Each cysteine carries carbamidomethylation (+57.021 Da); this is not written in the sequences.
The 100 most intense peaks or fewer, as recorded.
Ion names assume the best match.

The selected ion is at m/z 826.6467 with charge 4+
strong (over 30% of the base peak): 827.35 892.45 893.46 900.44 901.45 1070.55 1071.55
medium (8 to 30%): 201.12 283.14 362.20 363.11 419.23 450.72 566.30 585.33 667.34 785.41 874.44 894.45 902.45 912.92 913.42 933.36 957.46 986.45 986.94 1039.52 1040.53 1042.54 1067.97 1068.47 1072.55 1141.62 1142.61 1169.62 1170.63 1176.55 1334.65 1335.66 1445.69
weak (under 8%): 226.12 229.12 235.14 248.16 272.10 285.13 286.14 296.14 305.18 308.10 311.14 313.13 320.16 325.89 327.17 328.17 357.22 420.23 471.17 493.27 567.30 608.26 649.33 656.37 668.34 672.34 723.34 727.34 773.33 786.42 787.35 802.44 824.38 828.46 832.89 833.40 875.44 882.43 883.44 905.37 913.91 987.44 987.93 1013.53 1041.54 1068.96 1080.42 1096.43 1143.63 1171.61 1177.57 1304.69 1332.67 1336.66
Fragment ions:
201.12 b2
226.12 internal PQ
229.12 internal VE
248.16 y2
285.13 internal HF
296.14 internal GTH
305.18 y3
320.16 internal GVY
327.17 internal PQT
357.22 b3
362.20 y4
419.23 y5
420.23 y5 isotope
450.72 b8++
566.30 y6
567.30 y6 isotope
585.33 b5
649.33 y7-H2O
656.37 b6
667.34 y7
723.34 y14-NH3++
785.41 b7
786.42 b7 isotope
874.44 y9-H2O
875.44 y9-H2O isotope
882.43 b8-H2O
892.45 y9
893.46 y9 isotope
894.45 y9 2nd isotope
900.44 b8
901.45 b8 isotope
902.45 b8 2nd isotope
912.92 b15-NH3++
913.42 b23+++
986.45 y17++
1013.53 b9
1039.52 y10
1040.53 y10 isotope
1041.54 y10 2nd isotope
1067.97 y18++
1068.47 y18++ isotope
1068.96 y18++ 2nd isotope
1070.55 b10
1071.55 b10 isotope
1072.55 b10 2nd isotope
1141.62 a11
1169.62 b11
1170.63 b11 isotope
1332.67 b12
1334.65 y13
1335.66 y13 isotope
1336.66 y13 2nd isotope
1445.69 y14-NH3
Sequence: ISRVEAEDLGVYYCWQGTHFPQTFGGGTK
Reliability: 99%
Next best: nothing close
Modified residues: only the fixed ones; Calculated monoisotopic mass: 3302.5455 Da; Precursor error: +3.7 ppm; Intensity explained: 75%; Bond coverage: 19 of 28; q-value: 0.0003; Neutral mass: 3302.558 Da; Stretches of unproven order: I1-S2, V4-E5, Y13-Q16, G17-H19, P21-Q22, T28-K29

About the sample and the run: Digestion enzyme: trypsin. Mass spectrometer Q Exactive, fragmentation HCD.